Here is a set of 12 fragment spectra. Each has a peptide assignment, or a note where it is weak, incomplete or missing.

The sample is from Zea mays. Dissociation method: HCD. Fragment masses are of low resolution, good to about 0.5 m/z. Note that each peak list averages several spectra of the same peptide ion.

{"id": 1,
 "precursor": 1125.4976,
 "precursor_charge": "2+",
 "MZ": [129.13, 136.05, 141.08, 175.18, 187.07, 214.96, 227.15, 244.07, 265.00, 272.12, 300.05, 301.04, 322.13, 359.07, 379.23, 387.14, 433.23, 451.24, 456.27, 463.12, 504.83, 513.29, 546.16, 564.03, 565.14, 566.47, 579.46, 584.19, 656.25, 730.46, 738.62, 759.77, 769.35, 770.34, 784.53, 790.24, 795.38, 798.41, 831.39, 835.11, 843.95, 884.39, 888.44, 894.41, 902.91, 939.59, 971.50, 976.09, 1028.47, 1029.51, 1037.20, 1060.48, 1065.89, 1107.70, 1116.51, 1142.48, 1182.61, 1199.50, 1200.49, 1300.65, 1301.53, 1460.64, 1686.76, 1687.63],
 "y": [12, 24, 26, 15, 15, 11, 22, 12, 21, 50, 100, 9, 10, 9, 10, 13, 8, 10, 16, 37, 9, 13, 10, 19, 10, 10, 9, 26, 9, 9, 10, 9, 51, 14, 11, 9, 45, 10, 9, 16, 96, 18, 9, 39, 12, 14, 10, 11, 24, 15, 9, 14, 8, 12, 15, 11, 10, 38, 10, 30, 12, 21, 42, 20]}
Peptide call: LWYTPEC[+57.0215]TGNGSN[+0.9840]GQAGPSPR
Match probability: 0.90
Competing matches: LWYTPEC[+57.0215]TGNGSNGQ[+0.9840]AGPSPR 0.05
The site of the modification is ambiguous.
Bonds covered: 17 of 20
Peak assignments (top candidate):
300.05  b2+
843.95  y17++
769.35  y8+
272.12  y2+ or a2+
795.38  y16++
1686.76  y17+
894.41  y18++
1199.50  y13+
463.12  b3+
1300.65  y14+
584.19  y6+
1028.47  y11+
136.05  imm Y
1460.64  y15+
1687.63  y17+ isotope
564.03  b4+
884.39  y9+
456.27  y4+
1029.51  y11+ isotope
175.18  y1+
1116.51  parent-H2O++
770.34  y8+ isotope
513.29  y5+
1301.53  y14+ isotope
1142.48  y12+
976.09  y19++
546.16  b4-H2O+
1200.49  y13+ isotope
971.50  y10+
359.07  y3+
790.24  b6+

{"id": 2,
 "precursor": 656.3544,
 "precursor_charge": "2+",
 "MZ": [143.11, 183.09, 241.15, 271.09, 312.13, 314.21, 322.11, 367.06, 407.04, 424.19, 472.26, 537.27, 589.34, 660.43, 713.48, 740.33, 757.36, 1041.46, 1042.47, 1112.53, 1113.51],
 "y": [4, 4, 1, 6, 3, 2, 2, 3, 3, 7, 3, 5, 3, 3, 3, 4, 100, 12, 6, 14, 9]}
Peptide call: QAANGIPTSSLPR
Match probability: 0.90
Bonds covered: 5 of 12
Peak assignments:
757.36  y7+
1112.53  y11+
1041.46  y10+
1113.51  y11+ isotope
424.19  b5-H2O+
271.09  b3+
1042.47  y10+ isotope
537.27  b6-H2O+
740.33  y7-NH3+
183.09  b2-NH3+
660.43  y6+
367.06  b4-H2O+
472.26  y4+

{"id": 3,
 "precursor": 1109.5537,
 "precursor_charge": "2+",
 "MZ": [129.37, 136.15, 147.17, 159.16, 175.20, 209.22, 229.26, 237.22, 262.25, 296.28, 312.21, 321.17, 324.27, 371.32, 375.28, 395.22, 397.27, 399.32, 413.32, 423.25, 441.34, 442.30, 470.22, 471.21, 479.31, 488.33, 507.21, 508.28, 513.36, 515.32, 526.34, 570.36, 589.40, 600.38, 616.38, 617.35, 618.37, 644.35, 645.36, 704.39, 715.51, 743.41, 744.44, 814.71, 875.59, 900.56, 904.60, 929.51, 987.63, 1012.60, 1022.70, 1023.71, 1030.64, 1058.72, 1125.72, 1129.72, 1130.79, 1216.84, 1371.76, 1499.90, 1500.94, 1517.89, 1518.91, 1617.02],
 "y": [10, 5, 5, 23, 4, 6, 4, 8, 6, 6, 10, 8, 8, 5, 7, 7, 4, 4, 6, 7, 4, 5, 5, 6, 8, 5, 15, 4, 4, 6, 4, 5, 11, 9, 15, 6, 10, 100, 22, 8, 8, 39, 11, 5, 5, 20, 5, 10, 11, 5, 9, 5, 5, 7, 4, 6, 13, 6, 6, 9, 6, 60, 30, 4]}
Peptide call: MFWHVPGFSAASPVDTILDK
Match probability: 0.99
Bonds covered: 13 of 19
Peak assignments:
1517.89  y15+
1518.91  y15+ isotope
159.16  imm W
900.56  y8+
616.38  b11++
987.63  y9+
589.40  y5+
1499.90  y15-H2O+
704.39  y6+
375.28  y3+
1058.72  y10+
1129.72  y11+
1216.84  y12+
262.25  y2+
1500.94  y15-H2O+ isotope
488.33  y4+
147.17  y1+
1617.02  y16+

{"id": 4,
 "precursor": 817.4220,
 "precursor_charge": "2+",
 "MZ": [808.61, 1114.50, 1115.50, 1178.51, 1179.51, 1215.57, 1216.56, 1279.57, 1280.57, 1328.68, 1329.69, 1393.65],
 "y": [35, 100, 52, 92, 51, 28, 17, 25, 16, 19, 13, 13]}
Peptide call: QLLTPNELFQM[+15.9949]AGR
Match probability: 0.60
Peak assignments:
1178.51  y10+
1179.51  y10+ isotope
808.61  parent-H2O++
1279.57  y11+
1280.57  y11+ isotope

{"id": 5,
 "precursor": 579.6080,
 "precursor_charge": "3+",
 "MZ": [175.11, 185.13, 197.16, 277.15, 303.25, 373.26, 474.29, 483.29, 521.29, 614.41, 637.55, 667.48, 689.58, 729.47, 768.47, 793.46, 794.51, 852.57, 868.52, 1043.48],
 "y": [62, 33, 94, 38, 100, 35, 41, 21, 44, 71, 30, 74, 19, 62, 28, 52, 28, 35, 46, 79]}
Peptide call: QLGTHFEMDLM[+15.9949]DRK
Match probability: 0.45
Competing matches: QLGTHFEM[+15.9949]DLMDRK 0.10
The site of the modification is ambiguous.
Peak assignments (top candidate):
303.25  y2+
793.46  y6+
521.29  b9-H2O++
794.51  y6+ isotope

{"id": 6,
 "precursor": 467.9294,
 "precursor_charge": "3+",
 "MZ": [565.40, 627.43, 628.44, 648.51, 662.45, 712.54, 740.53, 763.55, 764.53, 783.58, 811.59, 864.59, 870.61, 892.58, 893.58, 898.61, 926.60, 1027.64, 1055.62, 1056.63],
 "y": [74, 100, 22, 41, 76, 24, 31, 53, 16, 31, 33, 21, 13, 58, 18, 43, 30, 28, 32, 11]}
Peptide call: LEDLRIPPAYSK
Match probability: 0.90
Bonds covered: 3 of 11
Peak assignments:
627.43  b5+
662.45  y6+
565.40  y5+
740.53  b6+
1027.64  y9-NH3+

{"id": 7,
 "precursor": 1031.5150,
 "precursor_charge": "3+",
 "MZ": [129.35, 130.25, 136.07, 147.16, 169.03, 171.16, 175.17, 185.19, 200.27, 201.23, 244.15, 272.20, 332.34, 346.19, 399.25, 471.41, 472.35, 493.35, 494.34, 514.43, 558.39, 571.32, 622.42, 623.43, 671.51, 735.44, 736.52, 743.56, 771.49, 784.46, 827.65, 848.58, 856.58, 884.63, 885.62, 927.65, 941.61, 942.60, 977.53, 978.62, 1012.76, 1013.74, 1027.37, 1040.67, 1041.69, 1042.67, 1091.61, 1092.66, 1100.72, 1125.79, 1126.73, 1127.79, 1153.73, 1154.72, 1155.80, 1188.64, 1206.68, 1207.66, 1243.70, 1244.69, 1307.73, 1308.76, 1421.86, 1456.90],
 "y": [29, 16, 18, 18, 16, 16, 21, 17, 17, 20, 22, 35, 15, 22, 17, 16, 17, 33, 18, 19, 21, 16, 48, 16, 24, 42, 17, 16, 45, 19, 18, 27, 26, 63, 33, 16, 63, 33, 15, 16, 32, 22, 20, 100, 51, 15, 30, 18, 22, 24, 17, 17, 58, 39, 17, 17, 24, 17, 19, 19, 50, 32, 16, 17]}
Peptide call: LREDGSLIGVLSTDQ[+0.9840]SLTDNELLEM[+15.9949]AQK
Match probability: 0.60
Competing matches: LREDGSLIGVLSTDQSLTDN[+0.9840]ELLEM[+15.9949]AQK 0.35
The site of the modification is ambiguous.
Peak assignments (top candidate):
1040.67  b10+
941.61  b9+
884.63  b8+
1153.73  b11+
1041.69  b10+ isotope
1307.73  y11+
622.42  y5+
771.49  b7+
735.44  y6+
1154.72  b11+ isotope
885.62  b8+ isotope
493.35  y4+
942.60  b9+ isotope
1308.76  y11+ isotope
1091.61  y9+
848.58  y7+
856.58  a8+
1206.68  y10+
1125.79  a11+
671.51  b13++
346.19  y3+
1027.37  y18++
514.43  b4+
784.46  b15-H2O++
147.16  y1+
1092.66  y9+ isotope
1188.64  y10-H2O+
1207.66  y10+ isotope
1456.90  b14+
736.52  y6+ isotope
200.27  b3++
399.25  b3+
623.43  y5+ isotope
471.41  b9++
571.32  b5+
977.53  y8+

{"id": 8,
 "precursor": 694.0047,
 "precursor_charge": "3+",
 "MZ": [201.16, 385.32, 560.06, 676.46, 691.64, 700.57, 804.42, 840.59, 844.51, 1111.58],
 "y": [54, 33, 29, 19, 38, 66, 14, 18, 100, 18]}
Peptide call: LSSDYDFGHTLHANHLPR
Match probability: 0.60
Peak assignments:
844.51  y7+
700.57  y12++
201.16  b2+
691.64  y12-H2O++
385.32  y3+
560.06  y14+++ or b15-H2O+++

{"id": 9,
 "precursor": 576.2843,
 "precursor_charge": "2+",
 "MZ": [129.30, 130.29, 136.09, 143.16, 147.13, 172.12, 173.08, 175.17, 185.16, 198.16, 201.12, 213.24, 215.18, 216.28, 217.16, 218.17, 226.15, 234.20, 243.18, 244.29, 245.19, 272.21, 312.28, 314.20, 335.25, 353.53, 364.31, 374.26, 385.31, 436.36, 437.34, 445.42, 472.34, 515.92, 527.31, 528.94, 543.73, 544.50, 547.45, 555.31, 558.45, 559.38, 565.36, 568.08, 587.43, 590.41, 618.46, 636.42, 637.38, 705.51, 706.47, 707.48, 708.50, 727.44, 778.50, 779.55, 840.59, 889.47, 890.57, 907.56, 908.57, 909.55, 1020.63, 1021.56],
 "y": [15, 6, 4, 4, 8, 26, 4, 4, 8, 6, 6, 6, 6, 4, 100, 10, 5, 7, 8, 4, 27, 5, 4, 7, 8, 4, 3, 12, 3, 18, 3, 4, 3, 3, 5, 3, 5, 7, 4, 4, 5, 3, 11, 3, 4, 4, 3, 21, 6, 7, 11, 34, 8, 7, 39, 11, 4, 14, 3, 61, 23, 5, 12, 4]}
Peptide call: MLEAAAETTSK
Match probability: 0.99
Bonds covered: 10 of 10
Peak assignments:
217.16  a2+
907.56  y9+
778.50  y8+
707.48  y7+
245.19  b2+
908.57  y9+ isotope
636.42  y6+
436.36  y4+
129.30  y1-H2O+
889.47  y9-H2O+
1020.63  y10+
374.26  b3+
779.55  y8+ isotope
565.36  y5+
335.25  y3+
708.50  y7+ isotope
147.13  y1+
234.20  y2+
637.38  y6+ isotope
547.45  y5-H2O+
1021.56  y10+ isotope
587.43  b6+
437.34  y4+ isotope
618.46  y6-H2O+

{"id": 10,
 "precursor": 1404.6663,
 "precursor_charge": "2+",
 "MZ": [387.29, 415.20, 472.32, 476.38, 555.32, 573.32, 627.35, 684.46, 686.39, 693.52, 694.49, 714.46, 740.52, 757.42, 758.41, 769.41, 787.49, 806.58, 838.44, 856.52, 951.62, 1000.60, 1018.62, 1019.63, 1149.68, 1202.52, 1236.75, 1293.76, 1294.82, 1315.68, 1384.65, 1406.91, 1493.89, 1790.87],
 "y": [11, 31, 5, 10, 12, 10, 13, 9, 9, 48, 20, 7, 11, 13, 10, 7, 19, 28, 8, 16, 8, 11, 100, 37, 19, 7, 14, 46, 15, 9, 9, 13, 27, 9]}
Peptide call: LPSPMGESAVDC[+57.0215]ASLGSMPDIAFTIGGK
Match probability: 0.90
Bonds covered: 8 of 27
Peak assignments:
1018.62  y10+
693.52  y7+
1293.76  y13+
1019.63  y10+ isotope
806.58  y8+
1493.89  y15+
1149.68  y11+
1294.82  y13+ isotope
1236.75  y12+
1406.91  y14+
555.32  a6+
1000.60  y10-H2O+
1790.87  b18+
1384.65  b14-H2O+
684.46  a7+
1315.68  b13+
951.62  b10-H2O+

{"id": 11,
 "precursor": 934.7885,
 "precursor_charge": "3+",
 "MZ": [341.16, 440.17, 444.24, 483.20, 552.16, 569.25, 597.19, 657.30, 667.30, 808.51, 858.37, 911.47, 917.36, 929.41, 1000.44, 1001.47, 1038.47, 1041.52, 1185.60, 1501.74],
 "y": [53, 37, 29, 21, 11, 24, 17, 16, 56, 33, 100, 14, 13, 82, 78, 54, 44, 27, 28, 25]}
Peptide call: QVIVGAVGGGAM[+15.9949]M[+15.9949]VSGGGGGGAAASGGAAAEAPK
Match probability: 0.90
Bonds covered: 9 of 33
Peak assignments:
858.37  y10+
929.41  y11+
1000.44  y12+
667.30  b7+
1001.47  y12+ isotope
341.16  b3+
1038.47  b12-H2O+
440.17  b4+
444.24  y4+
1185.60  y15+
569.25  y6-NH3+
657.30  y7+
911.47  y11-H2O+

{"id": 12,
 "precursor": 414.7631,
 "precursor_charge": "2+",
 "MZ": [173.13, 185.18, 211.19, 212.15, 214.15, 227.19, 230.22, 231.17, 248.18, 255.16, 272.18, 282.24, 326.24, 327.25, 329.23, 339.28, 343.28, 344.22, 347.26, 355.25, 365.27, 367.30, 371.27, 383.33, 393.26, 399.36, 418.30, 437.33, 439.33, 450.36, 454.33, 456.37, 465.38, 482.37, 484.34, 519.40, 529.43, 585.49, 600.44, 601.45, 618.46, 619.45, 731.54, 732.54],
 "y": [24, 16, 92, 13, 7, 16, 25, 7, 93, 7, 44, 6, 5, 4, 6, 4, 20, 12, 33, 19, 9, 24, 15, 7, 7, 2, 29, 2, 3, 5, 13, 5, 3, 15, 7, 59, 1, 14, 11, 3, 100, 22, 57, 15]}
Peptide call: PLVTAVTK
Match probability: 0.99
Bonds covered: 6 of 7
Peak assignments:
618.46  y6+
248.18  y2+
211.19  b2+
519.40  y5+
731.54  y7+
347.26  y3+
418.30  y4+
230.22  y2-H2O+
619.45  y6+ isotope
482.37  b5+
732.54  y7+ isotope
454.33  a5+
600.44  y6-H2O+
383.33  a4+
393.26  b4-H2O+
282.24  a3+
329.23  y3-H2O+